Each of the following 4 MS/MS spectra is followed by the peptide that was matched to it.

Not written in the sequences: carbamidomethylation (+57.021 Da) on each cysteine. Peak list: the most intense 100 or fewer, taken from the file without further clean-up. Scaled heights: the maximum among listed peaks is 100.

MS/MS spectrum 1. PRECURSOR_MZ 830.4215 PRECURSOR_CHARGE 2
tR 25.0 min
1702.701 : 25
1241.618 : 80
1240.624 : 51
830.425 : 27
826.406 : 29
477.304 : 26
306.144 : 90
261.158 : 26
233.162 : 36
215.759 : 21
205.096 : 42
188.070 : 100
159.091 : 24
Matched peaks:
205.096: y1 +W
306.144: y2 +T
261.158: b2 +IF
826.406: b7
1240.624: b11
233.162: a2
159.091: imm(W)
1241.618: b11 iso1
Candidate: IFIDEAHITEALTW isolated at M+1
P(correct): 90%

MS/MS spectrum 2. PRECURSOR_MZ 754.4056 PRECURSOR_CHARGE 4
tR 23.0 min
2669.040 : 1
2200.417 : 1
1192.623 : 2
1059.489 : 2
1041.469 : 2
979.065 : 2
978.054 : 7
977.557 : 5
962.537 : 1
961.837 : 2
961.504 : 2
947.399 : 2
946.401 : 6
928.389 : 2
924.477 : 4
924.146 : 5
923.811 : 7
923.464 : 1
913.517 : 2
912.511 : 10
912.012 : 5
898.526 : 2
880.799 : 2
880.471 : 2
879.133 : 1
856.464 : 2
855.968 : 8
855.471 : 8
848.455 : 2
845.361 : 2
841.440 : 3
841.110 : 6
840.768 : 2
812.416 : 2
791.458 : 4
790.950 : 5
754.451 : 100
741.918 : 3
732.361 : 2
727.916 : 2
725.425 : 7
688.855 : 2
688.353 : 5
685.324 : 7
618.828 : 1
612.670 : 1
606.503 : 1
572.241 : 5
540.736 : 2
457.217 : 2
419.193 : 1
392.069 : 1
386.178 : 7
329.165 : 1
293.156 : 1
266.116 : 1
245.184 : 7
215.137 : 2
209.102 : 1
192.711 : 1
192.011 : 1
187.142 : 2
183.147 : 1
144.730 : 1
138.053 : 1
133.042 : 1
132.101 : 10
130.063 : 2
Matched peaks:
132.101: y1 +L
245.184: y2 +L
977.557: y17++
386.178: b3 +TFH
457.217: b4 +A
572.241: b5 +D
685.324: b6 +I
845.361: b7 +C
946.401: b8 +T
1059.489: b9 +L
880.471: b23+++
923.464: b24+++ +E
928.389: b8-H2O
1041.469: b9-H2O
133.042: imm(C(cam))
880.799: b23+++ iso1
947.399: b8 iso1
978.054: y17++ iso1
Candidate: TFHADICTLPDTEKQIKKQTALVELL isolated at M+2
P(correct): 90%

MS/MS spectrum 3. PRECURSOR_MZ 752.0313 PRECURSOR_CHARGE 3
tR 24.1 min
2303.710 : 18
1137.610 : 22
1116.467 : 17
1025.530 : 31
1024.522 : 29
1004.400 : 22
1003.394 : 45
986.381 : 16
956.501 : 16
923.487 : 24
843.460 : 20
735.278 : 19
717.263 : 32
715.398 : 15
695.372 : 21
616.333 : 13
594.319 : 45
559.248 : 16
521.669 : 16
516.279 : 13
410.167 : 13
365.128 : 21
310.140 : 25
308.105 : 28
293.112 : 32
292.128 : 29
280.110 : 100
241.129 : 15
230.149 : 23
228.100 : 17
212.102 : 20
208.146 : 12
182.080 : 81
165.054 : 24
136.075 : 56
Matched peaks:
182.080: y1 +Y
310.140: y2 +Q
594.319: y5 +KGV
695.372: y6 +T
923.487: y8 +DI
1024.522: y9 +T
1137.610: y10 +L
308.105: b2 +CF
365.128: b3 +G
735.278: b7
1003.394: b10 +GPN
1116.467: b11 +I
292.128: y2-H2O
293.112: y2-NH3
717.263: b7-H2O
986.381: b10-NH3
280.110: a2
212.102: internal-PN
230.149: internal-TK
136.075: imm(Y)
1004.400: b10 iso1
1025.530: y9 iso1
Candidate: CFGPDGTGPNILTDITKGVQY isolated at M+1
P(correct): 99%

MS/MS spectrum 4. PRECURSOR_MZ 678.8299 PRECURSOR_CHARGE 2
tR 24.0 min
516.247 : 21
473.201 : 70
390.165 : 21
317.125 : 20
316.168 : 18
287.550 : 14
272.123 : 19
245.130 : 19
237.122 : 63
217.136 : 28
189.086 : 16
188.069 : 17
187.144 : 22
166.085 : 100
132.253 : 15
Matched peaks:
166.085: y1 +F
237.122: y2 +A
245.130: b2 +LM
316.168: b3 +A
516.247: b5 +AE
217.136: a2
272.123: internal-AAE
390.165: internal-EPY
Candidate: LMAAEPYETIAF isolated at M+1
P(correct): 90%

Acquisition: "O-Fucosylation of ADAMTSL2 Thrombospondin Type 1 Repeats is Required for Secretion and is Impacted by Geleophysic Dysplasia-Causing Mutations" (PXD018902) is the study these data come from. Derived from Mus musculus. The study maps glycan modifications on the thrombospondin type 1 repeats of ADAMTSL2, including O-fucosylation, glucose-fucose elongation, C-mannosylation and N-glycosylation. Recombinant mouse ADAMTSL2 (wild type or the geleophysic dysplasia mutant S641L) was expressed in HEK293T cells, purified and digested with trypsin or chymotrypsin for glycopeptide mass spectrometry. Ni-NTA-purified ADAMTSL2-Myc-6xHis denatured in urea, reduced with TCEP, alkylated with iodoacetamide, digested with trypsin or chymotrypsin, ZipTip desalted; nano-LC C18 30 min gradient, Q Exactive positive mode, top-10 HCD data-dependent MS/MS. Digest: chymotrypsin. Acquisition: HCD on Q Exactive.